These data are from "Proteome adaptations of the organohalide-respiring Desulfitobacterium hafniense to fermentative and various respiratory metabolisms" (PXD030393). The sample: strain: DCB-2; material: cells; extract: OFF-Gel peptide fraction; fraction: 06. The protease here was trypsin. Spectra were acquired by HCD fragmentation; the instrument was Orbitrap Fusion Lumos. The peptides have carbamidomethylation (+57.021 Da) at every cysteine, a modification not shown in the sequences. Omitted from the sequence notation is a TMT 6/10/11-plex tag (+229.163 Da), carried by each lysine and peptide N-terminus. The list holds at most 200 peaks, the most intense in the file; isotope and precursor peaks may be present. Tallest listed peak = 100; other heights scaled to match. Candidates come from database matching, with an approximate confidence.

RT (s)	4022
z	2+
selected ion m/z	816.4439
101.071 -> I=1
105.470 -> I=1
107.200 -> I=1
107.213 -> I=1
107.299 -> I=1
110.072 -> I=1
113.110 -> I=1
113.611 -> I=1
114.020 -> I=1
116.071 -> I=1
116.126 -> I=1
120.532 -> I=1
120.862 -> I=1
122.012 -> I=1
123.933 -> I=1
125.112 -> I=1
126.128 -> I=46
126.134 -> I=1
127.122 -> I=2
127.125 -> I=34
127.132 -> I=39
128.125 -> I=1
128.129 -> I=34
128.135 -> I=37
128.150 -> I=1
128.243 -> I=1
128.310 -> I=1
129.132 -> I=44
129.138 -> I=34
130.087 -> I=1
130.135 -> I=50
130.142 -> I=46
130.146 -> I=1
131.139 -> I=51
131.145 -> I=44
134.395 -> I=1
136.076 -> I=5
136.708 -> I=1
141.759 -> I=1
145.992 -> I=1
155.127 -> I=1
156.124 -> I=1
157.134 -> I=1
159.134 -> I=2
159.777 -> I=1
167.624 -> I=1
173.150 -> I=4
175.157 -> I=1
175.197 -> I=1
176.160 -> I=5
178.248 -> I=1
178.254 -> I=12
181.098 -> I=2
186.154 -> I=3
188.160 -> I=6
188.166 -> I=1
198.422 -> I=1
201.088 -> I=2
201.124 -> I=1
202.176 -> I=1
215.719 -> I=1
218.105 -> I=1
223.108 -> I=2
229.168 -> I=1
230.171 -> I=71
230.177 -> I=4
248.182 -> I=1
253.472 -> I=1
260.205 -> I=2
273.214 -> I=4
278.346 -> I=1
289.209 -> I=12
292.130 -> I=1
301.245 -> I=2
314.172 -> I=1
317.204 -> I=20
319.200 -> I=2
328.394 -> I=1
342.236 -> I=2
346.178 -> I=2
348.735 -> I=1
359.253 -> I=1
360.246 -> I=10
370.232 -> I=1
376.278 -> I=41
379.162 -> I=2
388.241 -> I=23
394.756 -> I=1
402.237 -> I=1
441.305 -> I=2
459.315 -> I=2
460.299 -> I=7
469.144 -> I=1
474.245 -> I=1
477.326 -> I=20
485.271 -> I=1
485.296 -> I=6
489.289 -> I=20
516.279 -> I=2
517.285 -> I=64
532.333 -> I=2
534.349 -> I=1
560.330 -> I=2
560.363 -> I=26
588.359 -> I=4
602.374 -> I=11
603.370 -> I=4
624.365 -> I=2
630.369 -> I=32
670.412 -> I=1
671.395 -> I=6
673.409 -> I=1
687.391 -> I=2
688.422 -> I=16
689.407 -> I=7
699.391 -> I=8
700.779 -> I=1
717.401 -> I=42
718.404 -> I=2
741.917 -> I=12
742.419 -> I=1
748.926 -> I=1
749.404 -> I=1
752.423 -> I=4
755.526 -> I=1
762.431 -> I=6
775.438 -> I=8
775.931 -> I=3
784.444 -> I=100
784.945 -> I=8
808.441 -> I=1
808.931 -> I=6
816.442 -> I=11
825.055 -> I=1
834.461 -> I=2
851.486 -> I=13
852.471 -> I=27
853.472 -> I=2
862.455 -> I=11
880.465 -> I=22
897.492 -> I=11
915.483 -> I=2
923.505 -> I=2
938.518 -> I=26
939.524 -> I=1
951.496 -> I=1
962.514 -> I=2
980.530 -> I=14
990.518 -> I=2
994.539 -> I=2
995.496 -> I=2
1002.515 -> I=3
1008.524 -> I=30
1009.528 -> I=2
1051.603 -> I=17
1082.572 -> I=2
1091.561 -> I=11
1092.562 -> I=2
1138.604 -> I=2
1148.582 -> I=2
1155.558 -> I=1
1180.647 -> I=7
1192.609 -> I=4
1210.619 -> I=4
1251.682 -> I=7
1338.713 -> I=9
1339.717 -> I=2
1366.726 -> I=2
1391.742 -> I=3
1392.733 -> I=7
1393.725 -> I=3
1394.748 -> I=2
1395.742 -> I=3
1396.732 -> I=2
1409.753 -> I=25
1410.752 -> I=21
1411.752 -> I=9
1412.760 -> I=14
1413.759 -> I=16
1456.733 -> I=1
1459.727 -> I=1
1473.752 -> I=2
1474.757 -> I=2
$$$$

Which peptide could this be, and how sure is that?
* SAELSYQM[Oxidation]TK [secure]

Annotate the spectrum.
y1 = 376.278, y2 = 477.326, y3 = 624.365, y4 = 752.423, y5 = 915.483, y6 = 1002.515, b1 = 317.204, b2 = 388.241, b3 = 517.285, b4 = 630.369, b5 = 717.401, b6 = 880.465, b7 = 1008.524, b8 = 1155.558, y1-NH3 = 359.253, y2-H2O = 459.315, y2-NH3 = 460.299, y3-CH4SO = 560.363, y4-CH4SO = 688.422, y5-CH4SO = 851.486, y6-CH4SO = 938.518, y7-CH4SO = 1051.603, y8-CH4SO = 1180.647, y9-CH4SO = 1251.682, b2-H2O = 370.232, b5-H2O = 699.391, b6-H2O = 862.455, b7-H2O = 990.518, b8-CH4SO = 1091.561, b9-CH4SO = 1192.609, a1 = 289.209, a2 = 360.246, a3 = 489.289, a4 = 602.374, a5 = 689.407, a6 = 852.471, a7 = 980.530, precursor-CH4SO++ = 784.444, precursor++ = 816.442, int(AEL) = 314.172, int(SYQ) = 379.162, immonium Q = 101.071, immonium Y = 136.076, whole tag = 230.171, reporter ion = 126.128, reporter ion = 126.134, reporter ion = 127.122, reporter ion = 127.125, reporter ion = 127.132, reporter ion = 128.125, reporter ion = 128.129, reporter ion = 128.135, reporter ion = 129.132, reporter ion = 129.138, reporter ion = 130.135, reporter ion = 130.142, reporter ion = 130.146, reporter ion = 131.139, reporter ion = 131.145, b5 M+1 = 718.404, precursor-CH4SO++ M+1 = 784.945, a6 M+1 = 853.472, y6-CH4SO M+1 = 939.524, b7 M+1 = 1009.528, b8-CH4SO M+1 = 1092.562

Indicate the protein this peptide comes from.
Efflux transporter, RND family, MFP subunit (Dhaf_4521, B8FWM4), residues 114 to 123.

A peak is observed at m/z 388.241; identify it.
m/z 388.241 is labelled b2, which refers to the first 2 residues (SA), charge 1+.